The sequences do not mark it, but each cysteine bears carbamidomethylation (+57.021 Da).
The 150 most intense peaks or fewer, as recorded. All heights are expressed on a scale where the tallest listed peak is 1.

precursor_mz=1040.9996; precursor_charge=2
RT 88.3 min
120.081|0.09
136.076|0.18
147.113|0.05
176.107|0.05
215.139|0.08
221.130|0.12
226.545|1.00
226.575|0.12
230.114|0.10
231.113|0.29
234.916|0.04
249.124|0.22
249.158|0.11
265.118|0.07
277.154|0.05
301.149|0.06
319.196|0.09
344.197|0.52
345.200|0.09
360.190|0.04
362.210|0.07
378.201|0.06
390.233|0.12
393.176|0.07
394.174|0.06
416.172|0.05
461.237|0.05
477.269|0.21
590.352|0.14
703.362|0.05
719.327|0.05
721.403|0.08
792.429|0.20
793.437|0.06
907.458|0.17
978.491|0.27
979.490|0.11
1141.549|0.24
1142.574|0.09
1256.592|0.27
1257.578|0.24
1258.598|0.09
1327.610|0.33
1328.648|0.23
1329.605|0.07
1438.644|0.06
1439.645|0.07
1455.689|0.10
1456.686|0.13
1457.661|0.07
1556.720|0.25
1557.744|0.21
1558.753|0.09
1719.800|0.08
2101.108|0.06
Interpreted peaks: 147.113 y1 +K, 319.196 y3 +TA, 390.233 y4 +A, 477.269 y5 +S, 590.352 y6 +L, 721.403 y7 +M, 792.429 y8 +A, 907.458 y9 +D, 978.491 y10 +A, 1141.549 y11 +Y, 1256.592 y12 +D, 1327.610 y13 +A, 1455.689 y14 +Q, 1556.720 y15 +T, 1719.800 y16 +Y, 249.124 b2 +FT, 362.210 b3 +L, 1438.644 y14-17, 719.327 y14-18(2+), 231.113 b2-18, 344.197 b3-18, 221.130 a2, 215.139 TL internal, 230.114 TQ internal, 265.118 YT internal, 277.154 LY internal, 301.149 TQA internal, 360.190 TLY-18 internal, 378.201 TLY internal, 393.176 YTQ internal, 120.081 imm F, 136.076 imm Y, 345.200 b3-18 isotope, 793.437 y8 isotope, 979.490 y10 isotope, 1439.645 y14-17 isotope, 1456.686 y14 isotope
Proposed peptides:
* FTLYTQADYADAMLSATAK (prob. 0.99)
Formula: C93H141N21O31S
Calculated monoisotopic mass: 2079.9823 Da
Mass error: +1.1 ppm
Bonds covered: 16 of 18
Measured neutral mass: 2079.985 Da

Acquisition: Species of origin: Fervidobacterium gondwanense DSM 13020. Sample details: strain: DSM 13020; genome: CP126501. Digestion was done with trypsin. Tandem mass spectra were obtained on Orbitrap Exploris 480.